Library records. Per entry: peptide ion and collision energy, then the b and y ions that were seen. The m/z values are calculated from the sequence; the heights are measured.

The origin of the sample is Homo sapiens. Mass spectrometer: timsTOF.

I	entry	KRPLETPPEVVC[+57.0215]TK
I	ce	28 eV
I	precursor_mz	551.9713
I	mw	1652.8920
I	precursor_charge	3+
m/z  Abund  ion
408.191  5249  y3
465.242  10000  y8^2
606.328  5562  y5
624.383  3875  b5
725.430  4812  b6
735.371  3750  y6
832.423  5312  y7
929.476  2749  y8

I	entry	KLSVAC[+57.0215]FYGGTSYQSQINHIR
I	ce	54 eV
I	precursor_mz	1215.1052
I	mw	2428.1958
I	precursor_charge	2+
m/z  Abund  ion
425.262  7646  y3
428.287  4119  b4
539.305  10000  y4
806.423  2269  b7
969.486  5630  b8

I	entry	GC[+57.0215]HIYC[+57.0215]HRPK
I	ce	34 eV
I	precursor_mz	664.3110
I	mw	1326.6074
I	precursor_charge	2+
m/z  Abund  ion
244.166  10000  y2
355.118  7793  b3
400.267  5586  y3
468.202  5034  b4
537.326  3999  y4
860.420  5654  y6
973.504  5239  y7
1084.456  3171  b8

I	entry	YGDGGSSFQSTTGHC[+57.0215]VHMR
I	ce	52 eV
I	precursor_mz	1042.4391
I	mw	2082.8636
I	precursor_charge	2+
m/z  Abund  ion
306.159  9258  y2
443.218  9878  y3
537.194  6543  b6
624.226  9014  b7
702.317  6543  y5
771.294  10000  b8
839.376  1357  y6
896.398  9878  y7
986.385  1357  b10
997.445  3950  y8
1087.433  4568  b11
1098.493  3457  y9
1185.525  6294  y10
1245.502  7656  b13
1313.584  8022  y11
1460.652  9136  y12